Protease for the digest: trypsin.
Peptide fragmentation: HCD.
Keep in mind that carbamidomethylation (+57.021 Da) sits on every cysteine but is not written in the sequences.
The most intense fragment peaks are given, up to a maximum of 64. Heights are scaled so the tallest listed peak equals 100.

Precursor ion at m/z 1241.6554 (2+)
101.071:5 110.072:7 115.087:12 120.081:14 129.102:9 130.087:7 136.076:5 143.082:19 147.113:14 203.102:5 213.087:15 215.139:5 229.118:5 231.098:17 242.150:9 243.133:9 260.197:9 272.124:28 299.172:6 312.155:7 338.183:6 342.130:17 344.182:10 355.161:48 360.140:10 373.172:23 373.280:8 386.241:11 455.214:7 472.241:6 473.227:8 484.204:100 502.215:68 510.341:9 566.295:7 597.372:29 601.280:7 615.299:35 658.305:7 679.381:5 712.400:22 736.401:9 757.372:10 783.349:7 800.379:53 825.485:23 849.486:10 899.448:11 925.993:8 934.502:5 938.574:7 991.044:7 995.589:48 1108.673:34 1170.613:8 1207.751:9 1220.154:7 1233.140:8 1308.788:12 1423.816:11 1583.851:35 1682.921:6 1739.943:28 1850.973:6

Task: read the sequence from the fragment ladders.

The precursor ion (m/z 1241.6554, charge 2+) has a neutral mass of 2481.296 Da.

For the y series, read from the C-terminus and start from water plus a proton (19.018):
y1 147.113: +128.095 = K
y2 260.197: +113.084 = L/I
y3 373.280: +113.083 = L/I
y4 510.341: +137.061 = H
y5 597.372: +87.031 = S
y6 712.400: +115.028 = D
y7 825.485: +113.085 = L/I
y8 938.574: +113.089 = L/I
y9 995.589: +57.015 = G
y10 1108.673: +113.084 = L/I
y11 1207.751: +99.078 = V
y12 1308.788: +101.037 = T
y13 1423.816: +115.028 = D
y14 1583.851: +160.035 = C(+57.02)
y15 1682.921: +99.070 = V
y16 1739.943: +57.022 = G
Gap from the last y ion to MH+: 742.36 = residues left unassigned

Starting from a proton (1.007), the b series reads from the N-terminus:
b? 143.082: +142.075 = possibly A + A
b? 272.124: +129.042 = E
b? 373.172: +101.048 = T
b? 502.215: +129.043 = E
b? 615.299: +113.084 = L/I
b? 800.379: +185.080 = a gap consistent with A + N, or G + Q
b? 899.448: +99.069 = V

Between the cleavages of b 615.299 and y 1739.943, by the precursor mass: 128.07 = Q

Putting the steps together: (142.075 Da)ETELQGVCDTVLGLLDSHLLK. This is not a full sequence. I and L are not distinguished.

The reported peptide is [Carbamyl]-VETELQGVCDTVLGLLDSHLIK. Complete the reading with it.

Gap 142.075 -> [Carbamyl]-V (142.074)
Its calculated mass is 2481.278 Da, and the precursor gives 2481.296.

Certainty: high
Ion assignments: 101.071 imm. Q, 110.072 imm. H, 115.087 a1, 129.102 y1-H2O, 130.087 y1-NH3, 143.082 b1, 147.113 y1, 203.102 int(ET-CO), 213.087 int(ET-H2O), 215.139 int(EL-CO), 229.118 int(LD), 231.098 int(ET), 242.150 int(LQ), 243.133 int(EL), 260.197 y2, 272.124 b2, 299.172 int(LQG), 338.183 int(SHL), 342.130 int(ETE-H2O), 344.182 int(TEL), 355.161 b3-H2O, 360.140 int(ETE), 373.172 b3, 373.280 y3, 472.241 int(TELQ), 473.227 int(ETEL), 484.204 b4-H2O, 502.215 b4, 510.341 y4, 597.372 y5, 615.299 b5, 712.400 y6, 783.349 b7-NH3, 800.379 b7, 825.485 y7, 899.448 b8, 925.993 y17-NH3 2+, 934.502 y17 2+, 938.574 y8, 991.044 y18 2+, 995.589 y9, 1108.673 y10, 1170.613 y21 2+, 1207.751 y11, 1233.140 p-NH3 2+, 1308.788 y12, 1423.816 y13, 1583.851 y14, 1682.921 y15, 1739.943 y16, 1850.973 y17-NH3